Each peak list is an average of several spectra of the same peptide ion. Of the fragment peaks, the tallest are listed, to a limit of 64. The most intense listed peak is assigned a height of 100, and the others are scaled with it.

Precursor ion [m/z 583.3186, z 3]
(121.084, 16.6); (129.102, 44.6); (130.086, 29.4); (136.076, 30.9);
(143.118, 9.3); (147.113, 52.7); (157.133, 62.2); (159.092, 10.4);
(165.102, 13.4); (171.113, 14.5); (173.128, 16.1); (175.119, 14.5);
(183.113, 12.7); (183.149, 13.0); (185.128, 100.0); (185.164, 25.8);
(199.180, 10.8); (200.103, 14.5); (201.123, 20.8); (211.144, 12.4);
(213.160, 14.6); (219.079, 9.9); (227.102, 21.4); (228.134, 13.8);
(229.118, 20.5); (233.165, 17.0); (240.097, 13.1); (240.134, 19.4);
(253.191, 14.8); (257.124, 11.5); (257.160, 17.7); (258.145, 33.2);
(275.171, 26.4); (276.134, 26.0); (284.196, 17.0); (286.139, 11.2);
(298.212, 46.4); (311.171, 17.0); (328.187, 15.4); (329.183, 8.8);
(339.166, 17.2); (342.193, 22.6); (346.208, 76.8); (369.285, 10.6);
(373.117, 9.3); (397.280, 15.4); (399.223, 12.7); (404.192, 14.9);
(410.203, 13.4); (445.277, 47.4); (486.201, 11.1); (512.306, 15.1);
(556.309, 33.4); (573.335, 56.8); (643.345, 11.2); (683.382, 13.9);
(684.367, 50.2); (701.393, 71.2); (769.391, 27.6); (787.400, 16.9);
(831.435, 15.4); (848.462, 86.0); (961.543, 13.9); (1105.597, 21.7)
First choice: IAIVN[Deamidated]MGSLFQQVAQK
P(correct): 0.99
Mods: deamidation on N5; Elemental formula: C78H130N20O23S; Theoretical neutral mass: 1746.9338 Da; Matched intensity: 78%; Organism: Escherichia coli
Assigned peaks: y_1-18 at 129.102, y_1-17 at 130.086, int VA-28 at 143.118, y_1 at 147.113, a_2 at 157.133, int VA at 171.113, int SL-28 at 173.128, int SL-18 at 183.113, b_2 at 185.128, int IV-28 at 185.164, int AQ at 200.103, int SL at 201.123, int IV at 213.160, int QV at 228.134, int QQ at 257.124, y_2-18 at 257.160, y_2-17 at 258.145, y_2 at 275.171, int FQ at 276.134, int AIV at 284.196, b_3 at 298.212, int IVN[Deamidated] at 328.187, y_3-17 at 329.183, y_3 at 346.208, a_4 at 369.285, b_4 at 397.280, int AIVN[Deamidated] at 399.223, int FQQ at 404.192, y_4 at 445.277, b_5 at 512.306, y_5-17 at 556.309, y_5 at 573.335, b_6 at 643.345, y_6-17 at 684.367, y_6 at 701.393, b_8-18 at 769.391, b_8 at 787.400, y_7-17 at 831.435, y_7 at 848.462, y_8 at 961.543, y_10 at 1105.597

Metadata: Organism(s): Escherichia coli. Dissociation method: HCD.